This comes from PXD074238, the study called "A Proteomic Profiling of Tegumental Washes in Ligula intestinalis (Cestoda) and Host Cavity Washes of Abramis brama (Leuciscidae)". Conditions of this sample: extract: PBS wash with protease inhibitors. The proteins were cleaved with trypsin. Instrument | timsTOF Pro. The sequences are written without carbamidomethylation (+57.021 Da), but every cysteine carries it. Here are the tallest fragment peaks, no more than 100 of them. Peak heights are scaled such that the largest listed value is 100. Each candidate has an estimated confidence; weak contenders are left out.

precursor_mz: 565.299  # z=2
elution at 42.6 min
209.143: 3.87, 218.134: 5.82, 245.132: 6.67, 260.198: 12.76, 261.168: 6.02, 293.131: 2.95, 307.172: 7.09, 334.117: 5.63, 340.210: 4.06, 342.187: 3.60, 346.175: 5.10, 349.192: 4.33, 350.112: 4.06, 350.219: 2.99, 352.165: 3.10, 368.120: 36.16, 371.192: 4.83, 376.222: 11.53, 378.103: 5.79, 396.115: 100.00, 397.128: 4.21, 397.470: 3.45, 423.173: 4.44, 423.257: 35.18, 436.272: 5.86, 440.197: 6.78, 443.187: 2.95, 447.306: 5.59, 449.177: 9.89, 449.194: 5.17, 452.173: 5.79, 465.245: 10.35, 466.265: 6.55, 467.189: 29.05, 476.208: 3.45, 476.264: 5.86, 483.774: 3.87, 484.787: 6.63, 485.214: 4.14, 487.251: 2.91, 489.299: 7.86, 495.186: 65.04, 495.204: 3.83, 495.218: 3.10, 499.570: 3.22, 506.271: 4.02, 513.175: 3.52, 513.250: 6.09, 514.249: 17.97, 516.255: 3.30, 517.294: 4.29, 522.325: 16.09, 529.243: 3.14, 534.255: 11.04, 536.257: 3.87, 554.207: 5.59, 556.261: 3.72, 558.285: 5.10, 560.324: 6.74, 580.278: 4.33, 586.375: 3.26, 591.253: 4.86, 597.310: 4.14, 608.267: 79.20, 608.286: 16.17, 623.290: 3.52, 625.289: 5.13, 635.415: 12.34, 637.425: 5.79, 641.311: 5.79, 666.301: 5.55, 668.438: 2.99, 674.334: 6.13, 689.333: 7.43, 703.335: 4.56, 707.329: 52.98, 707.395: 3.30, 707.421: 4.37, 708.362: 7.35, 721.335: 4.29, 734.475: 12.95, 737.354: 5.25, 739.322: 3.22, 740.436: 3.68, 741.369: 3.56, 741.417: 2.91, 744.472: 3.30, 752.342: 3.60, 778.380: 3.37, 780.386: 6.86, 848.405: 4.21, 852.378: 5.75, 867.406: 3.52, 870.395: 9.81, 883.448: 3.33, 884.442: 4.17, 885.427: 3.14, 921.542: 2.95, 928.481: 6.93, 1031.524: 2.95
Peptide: (+27.99)-DDHVLVYLK
Confidence in the match: tentative
Competing matches: (+27.99)-DDHVIVYLK - tentative
Leucine and isoleucine cannot be told apart here.
Measured neutral mass: 1128.583 Da
Peak identities, taking the likeliest candidate: y2 at 260.198 | y3 at 423.257 | y4 at 522.325 | y5 at 635.415 | y6 at 734.475 | y7(2+) at 436.272 | b3 at 396.115 | b4 at 495.186 | b5 at 608.267 | b6 at 707.329 | b7 at 870.395 | y8-H2O(2+) at 484.787 | b3-H2O at 378.103 | b6-H2O at 689.333 | b7-H2O at 852.378 | a3 at 368.120 | a4 at 467.189 | internal-HVL at 350.219 | internal-LVY at 376.222 | internal-DHVL at 465.245